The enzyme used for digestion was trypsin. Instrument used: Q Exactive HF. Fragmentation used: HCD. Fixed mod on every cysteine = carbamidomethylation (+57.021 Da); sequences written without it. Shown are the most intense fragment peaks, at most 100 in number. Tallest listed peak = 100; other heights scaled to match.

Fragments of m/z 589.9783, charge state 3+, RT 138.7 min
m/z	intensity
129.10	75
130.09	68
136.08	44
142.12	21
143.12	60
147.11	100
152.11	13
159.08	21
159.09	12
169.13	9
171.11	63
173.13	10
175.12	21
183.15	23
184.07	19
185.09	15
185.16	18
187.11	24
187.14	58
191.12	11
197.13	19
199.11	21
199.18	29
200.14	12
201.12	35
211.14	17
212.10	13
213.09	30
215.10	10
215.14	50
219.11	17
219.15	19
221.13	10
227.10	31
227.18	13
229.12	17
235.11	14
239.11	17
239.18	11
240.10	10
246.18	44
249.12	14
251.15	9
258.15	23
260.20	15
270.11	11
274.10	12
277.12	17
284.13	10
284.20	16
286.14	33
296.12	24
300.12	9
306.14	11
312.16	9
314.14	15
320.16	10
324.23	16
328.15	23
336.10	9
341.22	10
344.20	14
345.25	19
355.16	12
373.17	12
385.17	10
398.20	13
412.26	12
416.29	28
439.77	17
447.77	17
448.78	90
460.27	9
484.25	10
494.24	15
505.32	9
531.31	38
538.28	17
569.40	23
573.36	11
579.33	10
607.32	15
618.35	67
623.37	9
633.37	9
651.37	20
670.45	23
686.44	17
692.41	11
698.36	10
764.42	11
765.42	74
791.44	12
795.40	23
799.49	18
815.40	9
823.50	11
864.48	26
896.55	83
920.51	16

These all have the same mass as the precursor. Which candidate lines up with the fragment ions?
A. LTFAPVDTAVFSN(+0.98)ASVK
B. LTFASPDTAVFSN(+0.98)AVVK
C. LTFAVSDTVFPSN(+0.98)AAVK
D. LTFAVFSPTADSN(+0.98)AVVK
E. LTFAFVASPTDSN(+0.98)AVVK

Candidate B, LTFASPDTAVFSN(+0.98)AVVK. Totals of matched b and y ions: 3 for A, 10 for B, 3 for C, 8 for D and 8 for E.

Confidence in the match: 99%
Assigned peaks:
y1-H2O+: 129.10
y1-NH3+: 130.09
y1+: 147.11
y3++: 173.13
a2+: 187.14
b2-H2O+: 197.13
b2+: 215.14
y2+: 246.18
internal SN(+0.98)A: 274.10
internal N(+0.98)AV: 286.14
internal PDT-H2O: 296.12
internal SPD: 300.12
internal FAS: 306.14
internal PDT: 314.14
internal TFA: 320.16
b3-H2O+: 344.20
y3+: 345.25
internal SN(+0.98)AV: 373.17
y4+: 416.29
y5+: 531.31
y6+: 618.35
y7+: 765.42
b8-H2O+: 815.40
y8+: 864.48